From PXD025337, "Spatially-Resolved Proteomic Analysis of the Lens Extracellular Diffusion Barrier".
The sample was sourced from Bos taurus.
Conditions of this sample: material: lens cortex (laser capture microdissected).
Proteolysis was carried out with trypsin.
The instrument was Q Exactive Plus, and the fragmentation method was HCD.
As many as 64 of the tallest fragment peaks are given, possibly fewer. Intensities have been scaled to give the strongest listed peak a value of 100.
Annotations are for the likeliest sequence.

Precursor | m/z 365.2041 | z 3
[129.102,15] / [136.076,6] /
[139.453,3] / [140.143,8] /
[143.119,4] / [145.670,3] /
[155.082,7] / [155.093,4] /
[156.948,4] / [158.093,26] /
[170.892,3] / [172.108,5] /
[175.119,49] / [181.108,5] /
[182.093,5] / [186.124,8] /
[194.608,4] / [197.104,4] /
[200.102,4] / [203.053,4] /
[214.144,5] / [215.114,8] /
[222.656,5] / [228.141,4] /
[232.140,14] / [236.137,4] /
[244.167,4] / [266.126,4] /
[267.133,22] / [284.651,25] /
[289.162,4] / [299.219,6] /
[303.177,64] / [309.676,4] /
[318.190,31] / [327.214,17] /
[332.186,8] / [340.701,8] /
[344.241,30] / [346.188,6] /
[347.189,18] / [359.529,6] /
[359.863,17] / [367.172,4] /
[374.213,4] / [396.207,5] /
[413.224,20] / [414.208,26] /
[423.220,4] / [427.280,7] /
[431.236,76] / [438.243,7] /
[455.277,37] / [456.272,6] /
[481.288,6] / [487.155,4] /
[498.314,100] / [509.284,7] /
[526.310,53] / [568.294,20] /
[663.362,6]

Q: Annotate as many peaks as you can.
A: 175.119 y1; 232.140 y2; 303.177 y3; 431.236 y4; 568.294 y5; 284.651 y5(2+); 327.214 b3; 455.277 b4; 228.141 b4(2+); 526.310 b5; 663.362 b6; 332.186 b6(2+); 158.093 y1-NH3; 215.114 y2-NH3; 413.224 y4-H2O; 414.208 y4-NH3; 197.104 b2-NH3; 438.243 b4-NH3; 509.284 b5-NH3; 423.220 b8-NH3(2+); 299.219 a3; 427.280 a4; 498.314 a5; 359.529 precursor-NH3(3+); 172.108 int(QA-CO); 200.102 int(QA); 266.126 int(HQ)

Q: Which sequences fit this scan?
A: RGLQAHQAGR - very strong

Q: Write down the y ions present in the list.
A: y1, y2, y3, y4 and y5.

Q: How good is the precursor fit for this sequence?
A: The calculated value is m/z 365.2040, and the resulting error is +0.4 ppm.

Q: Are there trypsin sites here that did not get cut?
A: 1 (after R1).